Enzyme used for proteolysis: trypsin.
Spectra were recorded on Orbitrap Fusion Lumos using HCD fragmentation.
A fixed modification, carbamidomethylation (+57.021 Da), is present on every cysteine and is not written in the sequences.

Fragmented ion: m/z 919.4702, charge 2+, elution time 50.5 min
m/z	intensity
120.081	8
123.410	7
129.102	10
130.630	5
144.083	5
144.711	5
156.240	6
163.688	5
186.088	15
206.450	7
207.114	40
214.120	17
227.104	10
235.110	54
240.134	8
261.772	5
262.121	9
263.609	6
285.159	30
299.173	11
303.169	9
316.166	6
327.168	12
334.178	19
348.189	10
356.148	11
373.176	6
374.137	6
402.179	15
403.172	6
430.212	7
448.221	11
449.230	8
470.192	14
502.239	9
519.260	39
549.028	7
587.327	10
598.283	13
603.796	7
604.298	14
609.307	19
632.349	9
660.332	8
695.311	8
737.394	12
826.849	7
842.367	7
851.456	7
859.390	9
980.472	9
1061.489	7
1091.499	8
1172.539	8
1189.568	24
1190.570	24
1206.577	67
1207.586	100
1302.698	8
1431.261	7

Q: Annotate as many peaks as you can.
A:
348.19 → y3
609.31 → y5
737.39 → y6
851.46 → y7
980.47 → y8
1206.58 → y10
603.80 → y10²⁺
660.33 → y11²⁺
235.11 → b2
334.18 → b3
448.22 → b4
519.26 → b5
632.35 → b6
129.10 → y1-H2O
1091.50 → y9-H2O
1189.57 → y10-NH3
316.17 → b3-H2O
430.21 → b4-H2O
502.24 → b5-NH3
207.11 → a2
186.09 → internal-NA
214.12 → internal-VN
227.10 → internal-PE
262.12 → internal-NF
285.16 → internal-VNA
299.17 → internal-NAL
356.15 → internal-PEE
470.19 → internal-PEEN
598.28 → internal-PEENK
120.08 → imm(F)
1190.57 → y10-NH3 isotope

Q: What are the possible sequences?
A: SFVNALPEENKNFNSK
Reliability: 99%